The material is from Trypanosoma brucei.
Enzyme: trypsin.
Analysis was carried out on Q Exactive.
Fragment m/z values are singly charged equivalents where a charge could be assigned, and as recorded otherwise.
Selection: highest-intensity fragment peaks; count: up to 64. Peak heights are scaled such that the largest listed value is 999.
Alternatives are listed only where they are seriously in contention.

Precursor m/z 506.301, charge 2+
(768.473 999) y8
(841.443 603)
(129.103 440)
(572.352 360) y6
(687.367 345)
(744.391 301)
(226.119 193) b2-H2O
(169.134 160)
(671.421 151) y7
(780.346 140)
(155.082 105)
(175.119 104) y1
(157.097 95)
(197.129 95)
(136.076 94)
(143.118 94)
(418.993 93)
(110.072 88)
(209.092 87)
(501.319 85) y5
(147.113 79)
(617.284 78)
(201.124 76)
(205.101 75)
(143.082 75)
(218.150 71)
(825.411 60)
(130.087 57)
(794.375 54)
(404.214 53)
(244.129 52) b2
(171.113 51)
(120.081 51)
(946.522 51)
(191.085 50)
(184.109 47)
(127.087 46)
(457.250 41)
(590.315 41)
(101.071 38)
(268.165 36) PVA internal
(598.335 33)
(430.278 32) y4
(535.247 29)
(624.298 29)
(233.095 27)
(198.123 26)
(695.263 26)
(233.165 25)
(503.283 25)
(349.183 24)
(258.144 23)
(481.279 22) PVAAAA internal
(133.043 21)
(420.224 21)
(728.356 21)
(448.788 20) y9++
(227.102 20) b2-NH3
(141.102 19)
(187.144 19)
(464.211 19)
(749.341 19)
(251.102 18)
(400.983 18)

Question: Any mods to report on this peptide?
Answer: No, none to report.

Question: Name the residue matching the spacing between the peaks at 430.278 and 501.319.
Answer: Observed difference: 71.041. Matching residue: alanine (A). Residue mass: 71.037.

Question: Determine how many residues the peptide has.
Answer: It contains 10 residues.

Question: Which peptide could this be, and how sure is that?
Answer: DKPVAAAAIR, almost certain, 99%

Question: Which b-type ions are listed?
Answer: b2.

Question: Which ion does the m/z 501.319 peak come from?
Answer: m/z 501.319 represents y5, namely the last 5 residues (AAAIR), charge 1+.

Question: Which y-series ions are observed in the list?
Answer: y1, y4, y5, y6, y7, y8 and y9.

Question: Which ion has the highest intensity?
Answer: The ion y8 gives the peak at m/z 768.473; it corresponds to the last 8 residues (PVAAAAIR), charge 1+.